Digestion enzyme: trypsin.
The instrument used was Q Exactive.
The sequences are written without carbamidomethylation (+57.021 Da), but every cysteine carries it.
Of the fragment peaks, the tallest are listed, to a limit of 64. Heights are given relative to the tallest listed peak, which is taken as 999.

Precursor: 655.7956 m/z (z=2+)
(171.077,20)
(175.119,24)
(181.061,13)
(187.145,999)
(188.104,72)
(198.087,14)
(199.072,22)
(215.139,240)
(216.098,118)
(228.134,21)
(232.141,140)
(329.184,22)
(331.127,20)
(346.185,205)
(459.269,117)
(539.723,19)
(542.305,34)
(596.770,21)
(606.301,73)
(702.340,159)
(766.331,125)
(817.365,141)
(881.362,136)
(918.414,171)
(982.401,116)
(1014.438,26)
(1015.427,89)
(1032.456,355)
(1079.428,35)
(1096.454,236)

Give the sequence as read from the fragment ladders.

The precursor sits at m/z 655.7956 with charge 2+, so the neutral mass is 1309.577 Da.

y ions: C-terminus first, starting mass water plus a proton (19.018):
y1 175.119: +156.101 = R
y2 232.141: +57.022 = G
y3 346.185: +114.044 = N
y4 459.269: +113.084 = L/I
y5 606.301: +147.032 = M(+15.99)
y6 766.331: +160.030 = C(+57.02)
y7 881.362: +115.031 = D
y8 982.401: +101.039 = T
y9 1096.454: +114.053 = N
Delta (MH+ - last y): 214.13 = possibly L/I + T

b fragments, read from the N-terminus, starting with one proton (1.007):
b2 215.139: +214.132 = possibly L/I + T
b3 329.184: +114.045 = N

So far the sequence reads [214.132]NTDCM[+15.9949]LNGR, with masses in place of the unread parts. Mass does not tell L from I, so L stands for either.

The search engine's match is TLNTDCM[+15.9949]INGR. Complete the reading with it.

Gap 214.132 -> TL (214.132)
Whole peptide: calculated 1309.575 Da, measured 1309.577.

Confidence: 0.99
Interpreted peaks: y1 = 175.119, y2 = 232.141, y3 = 346.185, y4 = 459.269, y5 = 606.301, y6 = 766.331, y7 = 881.362, y8 = 982.401, y9 = 1096.454, b2 = 215.139, b3 = 329.184, y5-CH4SO = 542.305, y6-CH4SO = 702.340, y7-CH4SO = 817.365, y8-CH4SO = 918.414, y9-CH4SO = 1032.456, y9-NH3 = 1079.428, y9-H2O 2+ = 539.723, a2 = 187.145, NT-CO internal = 188.104, NT-H2O internal = 198.087, NT internal = 216.098, LN internal = 228.134, NTD internal = 331.127